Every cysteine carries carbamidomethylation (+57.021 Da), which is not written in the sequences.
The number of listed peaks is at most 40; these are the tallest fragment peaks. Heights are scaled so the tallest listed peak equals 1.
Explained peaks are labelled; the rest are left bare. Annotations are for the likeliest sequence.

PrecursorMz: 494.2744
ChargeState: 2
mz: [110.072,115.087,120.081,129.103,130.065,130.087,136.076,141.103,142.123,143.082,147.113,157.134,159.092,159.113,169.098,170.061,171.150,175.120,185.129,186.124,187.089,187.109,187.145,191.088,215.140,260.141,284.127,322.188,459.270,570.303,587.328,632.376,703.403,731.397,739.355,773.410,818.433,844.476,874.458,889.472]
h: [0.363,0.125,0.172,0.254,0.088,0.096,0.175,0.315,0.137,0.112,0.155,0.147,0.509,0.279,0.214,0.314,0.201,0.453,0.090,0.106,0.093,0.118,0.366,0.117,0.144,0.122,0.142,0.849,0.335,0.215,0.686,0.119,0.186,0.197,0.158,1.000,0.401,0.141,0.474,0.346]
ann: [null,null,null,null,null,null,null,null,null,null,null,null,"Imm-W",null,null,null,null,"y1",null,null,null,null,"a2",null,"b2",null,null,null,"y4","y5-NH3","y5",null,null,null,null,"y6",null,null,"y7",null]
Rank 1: LTWQNAVR
Confidence: 0.99
Modified residues: none | Molecular formula: C44H70N14O12 | Bonds covered: 5 of 7 | Protein match: Membrane dipeptidase (Peptidase family M19) (SRIMR7_24930, A0ABY3Z503) | Residues: 360-367 | Protein's organism: Streptomyces rimosus | Order taken from the database: N5-V7

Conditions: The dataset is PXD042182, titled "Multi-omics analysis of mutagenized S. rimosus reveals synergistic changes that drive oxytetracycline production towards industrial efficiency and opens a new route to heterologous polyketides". The sample comes from Streptomyces rimosus subsp. rimosus. The sample: material: cells. The protease here was trypsin. MS instrument: Q Exactive HF. Where isotope peaks gave a fragment's charge, it was converted to its singly charged m/z.